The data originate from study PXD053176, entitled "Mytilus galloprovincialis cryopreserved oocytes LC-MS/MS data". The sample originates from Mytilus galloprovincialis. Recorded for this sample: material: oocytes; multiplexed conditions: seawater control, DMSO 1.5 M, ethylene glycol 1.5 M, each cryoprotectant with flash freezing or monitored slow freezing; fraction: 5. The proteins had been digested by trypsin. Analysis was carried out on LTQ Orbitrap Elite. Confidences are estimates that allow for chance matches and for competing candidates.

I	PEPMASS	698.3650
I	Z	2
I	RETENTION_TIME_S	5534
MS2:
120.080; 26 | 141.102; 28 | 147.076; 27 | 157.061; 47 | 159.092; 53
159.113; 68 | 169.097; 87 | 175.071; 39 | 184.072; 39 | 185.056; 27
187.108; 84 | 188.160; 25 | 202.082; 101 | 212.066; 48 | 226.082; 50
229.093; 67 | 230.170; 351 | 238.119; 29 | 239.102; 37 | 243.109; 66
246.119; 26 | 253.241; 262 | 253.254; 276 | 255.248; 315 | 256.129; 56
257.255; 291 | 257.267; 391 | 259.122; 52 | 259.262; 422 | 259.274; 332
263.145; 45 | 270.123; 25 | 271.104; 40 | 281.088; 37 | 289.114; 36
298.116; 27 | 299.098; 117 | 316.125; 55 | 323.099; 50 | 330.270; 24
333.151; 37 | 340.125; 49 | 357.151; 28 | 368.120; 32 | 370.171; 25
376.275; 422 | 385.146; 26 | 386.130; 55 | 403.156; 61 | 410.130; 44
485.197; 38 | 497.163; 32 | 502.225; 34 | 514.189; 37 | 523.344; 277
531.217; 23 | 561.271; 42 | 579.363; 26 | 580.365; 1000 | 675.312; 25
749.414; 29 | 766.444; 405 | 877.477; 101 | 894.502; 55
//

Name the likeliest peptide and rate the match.
VSSNNQWGFK[+229.1629] (0.99)

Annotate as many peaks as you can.
580.365,y3
376.275,y1
766.444,y4
230.170,whole tag
523.344,y2
877.477,y5-NH3
169.097,b2-H2O
187.108,b2
159.113,a2
403.156,int SSNN
256.129,b3-H2O
316.125,int SNN
894.502,y5
159.092,immonium W
271.104,int SSN-H2O
485.197,b5-NH3
289.114,int SSN
502.225,b5
749.414,y4-NH3
357.151,int NNQ
298.116,int SNN-H2O
120.080,immonium F
370.171,b4-H2O